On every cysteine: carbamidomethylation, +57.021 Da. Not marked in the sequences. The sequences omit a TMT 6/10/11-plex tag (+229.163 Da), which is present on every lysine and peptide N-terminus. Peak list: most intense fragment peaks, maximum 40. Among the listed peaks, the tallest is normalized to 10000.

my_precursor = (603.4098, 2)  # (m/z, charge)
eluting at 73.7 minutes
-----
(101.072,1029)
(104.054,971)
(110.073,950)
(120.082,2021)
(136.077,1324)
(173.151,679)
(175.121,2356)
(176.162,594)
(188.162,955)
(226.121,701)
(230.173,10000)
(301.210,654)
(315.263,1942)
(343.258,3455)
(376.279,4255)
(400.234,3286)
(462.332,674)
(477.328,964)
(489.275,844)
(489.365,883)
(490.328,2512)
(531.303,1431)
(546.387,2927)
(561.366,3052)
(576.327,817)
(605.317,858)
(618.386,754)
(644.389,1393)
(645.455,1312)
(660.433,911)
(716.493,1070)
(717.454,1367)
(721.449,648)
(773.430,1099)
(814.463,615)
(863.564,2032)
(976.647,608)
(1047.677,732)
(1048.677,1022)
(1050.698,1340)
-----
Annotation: 376.279 -> y1+ +K; 489.365 -> y2+ +I; 546.387 -> y3+ +G; 645.455 -> y4+ +V; 716.493 -> y5+ +A; 863.564 -> y6+ +F; 343.258 -> b1+ +L; 490.328 -> b2+ +F; 561.366 -> b3+ +A; 660.433 -> b4+ +V; 717.454 -> b5+ +G; 315.263 -> a1+; 462.332 -> a2+; 120.082 -> imm. F; 230.173 -> whole tag
What it could be: {"LFAVGIK": "99%"}
Formula: C53[13C]8H102N10[15N]2O12
Precursor mass error: +8.4 ppm
Backbone bonds with an ion: 6 of 6
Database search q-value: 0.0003
Observed mass: 1204.805 Da
Stretches of unproven order: none

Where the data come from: Peptides were produced with trypsin as the protease. Data were collected with HCD fragmentation on Q Exactive.